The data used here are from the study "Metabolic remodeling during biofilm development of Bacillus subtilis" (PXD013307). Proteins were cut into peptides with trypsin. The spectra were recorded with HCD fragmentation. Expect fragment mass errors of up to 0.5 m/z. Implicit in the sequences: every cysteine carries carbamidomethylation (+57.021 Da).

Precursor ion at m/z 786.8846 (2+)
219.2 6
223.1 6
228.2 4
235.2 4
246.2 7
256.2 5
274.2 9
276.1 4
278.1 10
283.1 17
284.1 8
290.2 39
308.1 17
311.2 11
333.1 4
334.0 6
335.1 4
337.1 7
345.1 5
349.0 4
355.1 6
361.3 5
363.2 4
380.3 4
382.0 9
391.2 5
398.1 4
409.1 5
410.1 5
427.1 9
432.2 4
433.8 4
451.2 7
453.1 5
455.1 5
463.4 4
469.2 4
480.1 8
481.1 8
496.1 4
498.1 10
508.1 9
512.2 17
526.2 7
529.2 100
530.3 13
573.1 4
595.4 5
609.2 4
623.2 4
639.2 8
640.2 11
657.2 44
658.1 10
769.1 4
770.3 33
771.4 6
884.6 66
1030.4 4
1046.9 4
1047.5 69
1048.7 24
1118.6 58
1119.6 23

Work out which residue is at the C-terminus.
Arginine, R.

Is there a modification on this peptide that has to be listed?
Nope.

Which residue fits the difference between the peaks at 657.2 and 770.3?
For a gap of 113.1, the match is leucine or isoleucine (L/I), with residue mass 113.1.

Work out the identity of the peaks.
m/z 246.2: y2
m/z 432.2: y3
m/z 529.2: y4
m/z 657.2: y5
m/z 770.3: y6
m/z 884.6: y7
m/z 1047.5: y8
m/z 1118.6: y9
m/z 308.1: b3
m/z 455.1: b4
m/z 526.2: b5
m/z 228.2: y2-H2O
m/z 512.2: y4-NH3
m/z 640.2: y5-NH3
m/z 290.2: b3-H2O
m/z 508.1: b5-H2O
m/z 427.1: a4
m/z 530.3: y4+i
m/z 658.1: y5+i
m/z 771.4: y6+i
m/z 1048.7: y8+i
m/z 1119.6: y9+i

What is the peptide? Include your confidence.
GSYFAYNIQPWAR
Est. probability: 99%

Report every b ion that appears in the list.
b3, b4 and b5.

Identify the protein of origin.
SPbeta prophage-derived uncharacterized protein YopH (yopH, O31930), residues 148 to 160.

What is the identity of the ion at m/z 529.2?
Peak at m/z 529.2, assigned y4: the last 4 residues (PWAR), charge 1+.

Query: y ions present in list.
y2, y3, y4, y5, y6, y7, y8 and y9.